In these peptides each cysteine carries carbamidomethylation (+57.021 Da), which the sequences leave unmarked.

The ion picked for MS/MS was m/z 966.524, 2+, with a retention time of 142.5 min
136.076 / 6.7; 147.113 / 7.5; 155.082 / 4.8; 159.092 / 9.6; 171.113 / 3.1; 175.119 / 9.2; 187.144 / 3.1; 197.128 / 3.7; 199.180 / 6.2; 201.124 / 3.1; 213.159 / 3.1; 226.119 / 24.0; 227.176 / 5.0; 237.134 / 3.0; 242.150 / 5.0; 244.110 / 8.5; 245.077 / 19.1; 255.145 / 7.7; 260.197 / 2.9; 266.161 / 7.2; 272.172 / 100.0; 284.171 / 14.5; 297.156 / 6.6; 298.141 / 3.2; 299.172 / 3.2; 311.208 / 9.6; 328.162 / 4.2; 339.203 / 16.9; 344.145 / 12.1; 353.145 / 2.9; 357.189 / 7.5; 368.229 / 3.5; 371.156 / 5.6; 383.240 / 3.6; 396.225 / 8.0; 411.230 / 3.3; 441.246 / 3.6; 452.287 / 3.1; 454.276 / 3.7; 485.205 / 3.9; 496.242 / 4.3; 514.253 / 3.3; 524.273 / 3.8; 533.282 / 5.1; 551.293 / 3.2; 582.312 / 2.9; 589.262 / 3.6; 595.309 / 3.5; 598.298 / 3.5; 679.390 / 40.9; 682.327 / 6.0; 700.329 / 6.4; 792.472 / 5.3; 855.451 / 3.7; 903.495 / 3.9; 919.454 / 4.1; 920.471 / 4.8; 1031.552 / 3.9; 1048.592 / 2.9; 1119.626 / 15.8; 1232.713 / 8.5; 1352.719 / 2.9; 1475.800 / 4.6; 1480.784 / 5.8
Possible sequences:
1. EDVLGWIAQQIPQAVHK	confident, 99%
Matched intensity: 44% | Backbone bonds with an ion: 13 of 16 | From protein: Calponin homology domain-containing protein (chdp-1, P91027) | Stretches of unproven order: E1-D2, P12-Q13
Fragment ions:
147.113 y1
284.171 y2
383.240 y3
454.276 y4
679.390 y6
792.472 y7
1048.592 y9
1119.626 y10
1232.713 y11
1475.800 y13
245.077 b2
344.145 b3
514.253 b5
700.329 b6
266.161 y2-H2O
496.242 b5-H2O
297.156 PQA internal
299.172 QAV internal
328.162 AQQ internal
339.203 QIP internal
357.189 LGW internal
396.225 PQAV internal
441.246 IAQQ internal
533.282 PQAVH internal
159.092 Imm-W

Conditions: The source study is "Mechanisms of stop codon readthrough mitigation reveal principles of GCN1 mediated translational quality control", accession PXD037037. Species in the dataset: Caenorhabditis elegans and Homo sapiens. The proteins were cleaved with trypsin. How were the spectra acquired? On Q Exactive HF, using HCD.